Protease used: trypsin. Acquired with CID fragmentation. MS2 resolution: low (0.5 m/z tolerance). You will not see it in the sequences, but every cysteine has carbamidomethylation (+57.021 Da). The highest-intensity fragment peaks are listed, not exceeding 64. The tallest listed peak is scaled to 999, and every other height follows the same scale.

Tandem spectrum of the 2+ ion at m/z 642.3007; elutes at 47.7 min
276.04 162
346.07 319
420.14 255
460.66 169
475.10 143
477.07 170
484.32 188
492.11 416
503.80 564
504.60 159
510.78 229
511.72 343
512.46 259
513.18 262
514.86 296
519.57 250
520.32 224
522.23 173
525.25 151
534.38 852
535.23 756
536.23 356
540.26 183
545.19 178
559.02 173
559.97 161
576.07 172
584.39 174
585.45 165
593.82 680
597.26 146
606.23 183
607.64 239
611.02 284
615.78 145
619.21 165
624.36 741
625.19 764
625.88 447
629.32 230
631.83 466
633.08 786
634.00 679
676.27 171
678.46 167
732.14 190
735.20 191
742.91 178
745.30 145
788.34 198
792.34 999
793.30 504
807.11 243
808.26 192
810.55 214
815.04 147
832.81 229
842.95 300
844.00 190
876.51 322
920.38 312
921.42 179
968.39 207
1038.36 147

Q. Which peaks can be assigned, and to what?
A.
420.14: y3
535.23: y4
735.20: y6
792.34: y7
920.38: y8
460.66: y8^2
534.38: y9^2
492.11: b4
346.07: b3-18
475.10: b4-17
619.21: b6-17
633.08: parent-18^2
536.23: y4 iso1
793.30: y7 iso1
921.42: y8 iso1

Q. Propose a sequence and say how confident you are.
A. DTFQGSLDCLK
Conf.: near certain, 99%
Close rivals: none in contention

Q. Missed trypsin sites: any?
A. No missed sites.